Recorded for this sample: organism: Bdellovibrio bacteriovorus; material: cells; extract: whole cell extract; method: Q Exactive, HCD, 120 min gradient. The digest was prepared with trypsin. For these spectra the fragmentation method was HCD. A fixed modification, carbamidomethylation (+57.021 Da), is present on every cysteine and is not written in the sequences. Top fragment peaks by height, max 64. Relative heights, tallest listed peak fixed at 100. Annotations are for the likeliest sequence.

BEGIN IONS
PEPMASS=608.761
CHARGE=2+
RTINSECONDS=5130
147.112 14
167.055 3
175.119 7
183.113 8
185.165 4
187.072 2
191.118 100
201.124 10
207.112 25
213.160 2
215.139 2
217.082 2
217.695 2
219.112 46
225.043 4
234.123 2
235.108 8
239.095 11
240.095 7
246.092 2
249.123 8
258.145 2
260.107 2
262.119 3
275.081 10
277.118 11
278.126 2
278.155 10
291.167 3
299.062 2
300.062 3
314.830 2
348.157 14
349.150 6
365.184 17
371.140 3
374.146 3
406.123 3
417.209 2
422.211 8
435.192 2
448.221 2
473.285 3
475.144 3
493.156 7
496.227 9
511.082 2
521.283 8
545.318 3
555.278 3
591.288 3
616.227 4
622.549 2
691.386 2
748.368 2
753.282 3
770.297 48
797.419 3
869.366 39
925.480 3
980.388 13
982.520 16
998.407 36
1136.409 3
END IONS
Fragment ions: y1 +K = 147.112, y2 +M = 278.155, y3 +S = 365.184, y4 +M = 496.227, y6 +CN = 770.297, y7 +V = 869.366, y7^2 = 435.192, y8 +E = 998.407, b2 +AF = 219.112, b3 +E = 348.157, y8-18 = 980.388, a2 = 191.118, NM internal = 246.092, FE-28 internal = 249.123, VC internal = 260.107, CN internal = 275.081, FE internal = 277.118, VCN internal = 374.146, CNM internal = 406.123, CNMS internal = 493.156
Candidate: AFEVCNMSMK
Est. probability: 99%
Modifications: only the fixed ones | Molecular formula: C50H81N13O16S3 | Matched intensity: 67% | Protein match: Glutamate dehydrogenase (B9G79_14870, A0A1Z3NB90) | Neutral mass: 1215.507 Da | Stretches of unproven order: A1-F2, C5-N6
Likely interfering peptide: AYGGAYIVMGSK [z=2] - b2 = 235.108, y3 = 291.167, b4 = 349.150, y7 = 797.419, y9 = 925.480